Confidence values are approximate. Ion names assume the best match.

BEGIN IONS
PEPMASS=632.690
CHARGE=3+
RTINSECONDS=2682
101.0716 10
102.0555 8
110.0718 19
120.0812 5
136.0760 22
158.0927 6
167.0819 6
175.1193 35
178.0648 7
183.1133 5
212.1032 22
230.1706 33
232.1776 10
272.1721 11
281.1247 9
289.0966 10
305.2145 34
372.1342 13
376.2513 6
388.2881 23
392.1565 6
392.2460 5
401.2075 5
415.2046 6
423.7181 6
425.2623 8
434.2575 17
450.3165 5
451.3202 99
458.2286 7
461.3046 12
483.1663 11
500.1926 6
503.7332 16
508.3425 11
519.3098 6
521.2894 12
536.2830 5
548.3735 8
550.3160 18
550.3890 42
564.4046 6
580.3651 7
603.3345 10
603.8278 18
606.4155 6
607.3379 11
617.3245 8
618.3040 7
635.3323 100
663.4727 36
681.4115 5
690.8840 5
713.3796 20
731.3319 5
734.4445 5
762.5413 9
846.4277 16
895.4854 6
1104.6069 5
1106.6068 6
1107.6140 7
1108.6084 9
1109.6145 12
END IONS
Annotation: y1 +K[TMTpro] = 451.32, y2 +V = 550.39, y3 +L = 663.47, y4 +V = 762.54, b1 +[TMTpro]-E = 434.26, b2 +S = 521.29, b3 +N = 635.33, b5 +PN = 846.43, b3-H2O = 617.32, b3-NH3 = 618.30, a3 = 607.34, internal PNC[Carbamidomethyl] = 372.13, internal PNC[Carbamidomethyl]Q = 500.19, imm. Q = 101.07, imm. E = 102.06, tag ion = 305.21
Hits:
#1 [TMTpro]-ESNPNC[Carbamidomethyl]QVLVK[TMTpro] (confidence 99%)
Mods: a TMTpro tag on the N-terminus, carbamidomethylation on C6 and a TMTpro tag on K11
Elemental formula: C69[13C]14H140N18[15N]4O25S
Matched intensity: 46%
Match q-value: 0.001
Order not fixed by the main ion series: P4-N5, C6-Q7

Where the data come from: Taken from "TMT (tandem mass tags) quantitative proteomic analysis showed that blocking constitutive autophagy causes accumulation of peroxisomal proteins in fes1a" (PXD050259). The sample derives from Arabidopsis thaliana. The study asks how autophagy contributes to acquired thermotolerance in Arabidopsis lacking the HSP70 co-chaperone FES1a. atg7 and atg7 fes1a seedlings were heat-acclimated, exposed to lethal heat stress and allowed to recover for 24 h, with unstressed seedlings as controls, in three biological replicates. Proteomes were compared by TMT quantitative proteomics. Conditions of this sample: material: seedlings; medium: MS solid medium. Digestion enzyme: trypsin. The peptide ions were fragmented by HCD; the mass spectrometer was Q Exactive HF.